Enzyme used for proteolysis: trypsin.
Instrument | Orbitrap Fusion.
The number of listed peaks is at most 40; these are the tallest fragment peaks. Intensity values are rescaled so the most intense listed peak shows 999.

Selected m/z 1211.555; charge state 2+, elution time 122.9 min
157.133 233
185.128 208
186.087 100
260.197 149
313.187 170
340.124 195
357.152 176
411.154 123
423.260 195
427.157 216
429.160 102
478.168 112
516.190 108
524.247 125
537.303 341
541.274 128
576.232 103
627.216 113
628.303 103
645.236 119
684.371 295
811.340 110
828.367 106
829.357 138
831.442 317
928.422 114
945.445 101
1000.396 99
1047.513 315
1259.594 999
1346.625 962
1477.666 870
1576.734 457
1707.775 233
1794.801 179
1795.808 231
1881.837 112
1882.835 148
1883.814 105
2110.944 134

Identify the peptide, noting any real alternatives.
ALQGGNSSMVMSPDSEFFNYLK
Probability: 99%

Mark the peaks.
y2 260.197
y3 423.260
y4 537.303
y5 684.371
y6 831.442
y8 1047.513
y10 1259.594
y11 1346.625
y12 1477.666
y13 1576.734
y14 1707.775
y15 1794.801
y16 1881.837
b2 185.128
b3 313.187
b6 541.274
b7 628.303
b10 945.445
b6-NH3 524.247
b9-H2O 828.367
b9-NH3 829.357
b10-NH3 928.422
a2 157.133
internal QG 186.087
internal QGGN 357.152
internal PDSE 429.160
internal PDSEF 576.232
y15 isotope 1795.808
y16 isotope 1882.835

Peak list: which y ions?
y2, y3, y4, y5, y6, y8, y10, y11, y12, y13, y14, y15 and y16.

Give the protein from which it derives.
Protein HflC (hflC, Q5LTT2, Ruegeria pomeroyi), residues 263 to 284.

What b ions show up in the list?
b2, b3, b6, b7 and b10.

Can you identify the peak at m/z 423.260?
The peak at m/z 423.260 comes from y3, that is, the last 3 residues (YLK), charge 1+.